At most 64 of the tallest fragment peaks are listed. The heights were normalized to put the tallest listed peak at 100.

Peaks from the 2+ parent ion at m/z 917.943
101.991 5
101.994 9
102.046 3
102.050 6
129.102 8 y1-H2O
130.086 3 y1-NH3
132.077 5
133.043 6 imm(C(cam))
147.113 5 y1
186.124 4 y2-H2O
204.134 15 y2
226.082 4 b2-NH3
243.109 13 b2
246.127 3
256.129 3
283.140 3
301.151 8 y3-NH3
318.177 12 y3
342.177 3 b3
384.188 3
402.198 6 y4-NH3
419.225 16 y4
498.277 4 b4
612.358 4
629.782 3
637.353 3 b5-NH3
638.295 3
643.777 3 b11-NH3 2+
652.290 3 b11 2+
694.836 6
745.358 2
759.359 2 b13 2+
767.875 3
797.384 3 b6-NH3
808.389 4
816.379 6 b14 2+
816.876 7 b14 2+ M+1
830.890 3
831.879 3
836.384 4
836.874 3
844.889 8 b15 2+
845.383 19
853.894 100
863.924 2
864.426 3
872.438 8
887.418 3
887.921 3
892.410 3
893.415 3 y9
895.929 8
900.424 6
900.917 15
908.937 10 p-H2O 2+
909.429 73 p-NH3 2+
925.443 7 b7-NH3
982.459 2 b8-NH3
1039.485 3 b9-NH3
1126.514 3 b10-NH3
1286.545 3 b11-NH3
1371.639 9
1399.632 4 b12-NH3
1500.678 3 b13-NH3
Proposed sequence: NQVRRC[Carbamidomethyl]QGGSC[Carbamidomethyl]ITNGK
Reliability: 99%
Mods: carbamidomethylation on C6 and carbamidomethylation on C11 | Formula: C70H123N29O25S2 | Intensity explained: 50% | Bonds covered: 9 of 15 | From protein: Calcium-activated chloride channel regulator 1 (Clca1, Q9D7Z6) | Neutral mass: 1833.871 Da

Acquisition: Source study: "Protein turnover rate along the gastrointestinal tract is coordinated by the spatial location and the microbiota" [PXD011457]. The sample under study is from Mus musculus. The peptides result from digestion with trypsin. Fragmentation was carried out by HCD.